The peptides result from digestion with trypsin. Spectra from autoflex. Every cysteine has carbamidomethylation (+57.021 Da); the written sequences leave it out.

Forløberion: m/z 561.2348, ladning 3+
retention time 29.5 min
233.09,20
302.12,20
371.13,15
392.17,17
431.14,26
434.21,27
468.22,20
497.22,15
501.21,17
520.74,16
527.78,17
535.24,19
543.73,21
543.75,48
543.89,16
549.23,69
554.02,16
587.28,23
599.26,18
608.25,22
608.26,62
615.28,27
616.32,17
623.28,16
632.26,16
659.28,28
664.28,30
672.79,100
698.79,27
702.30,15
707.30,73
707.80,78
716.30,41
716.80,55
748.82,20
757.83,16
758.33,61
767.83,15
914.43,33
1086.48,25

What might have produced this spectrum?
SKDHFGLEGDEESTM
Certainty: near certain, 99%

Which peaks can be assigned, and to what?
  468.22 b_4
  615.28 b_5 +F
  914.43 b_8 +GLE
  1086.48 b_10 +GD
  543.75 b_10(2+)
  608.26 b_11(2+) +E
  672.79 b_12(2+) +E
  716.30 b_13(2+) +S
  535.24 b_10-NH3(2+)
  599.26 b_11-H2O(2+)
  664.28 b_12-NH3(2+)
  707.30 b_13-H2O(2+)
  757.83 b_14-H2O(2+)
  431.14 internal EGDE
  707.80 b_13-H2O(2+) M+1
  716.80 b_13(2+) M+1

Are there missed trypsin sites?
1: after K2.

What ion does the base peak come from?
What appears at m/z 672.79 is b_12(2+), namely the first 12 residues (SKDHFGLEGDEE), charge 2+.

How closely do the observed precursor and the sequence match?
Against the calculated m/z of 561.2385, the error is -6.6 ppm.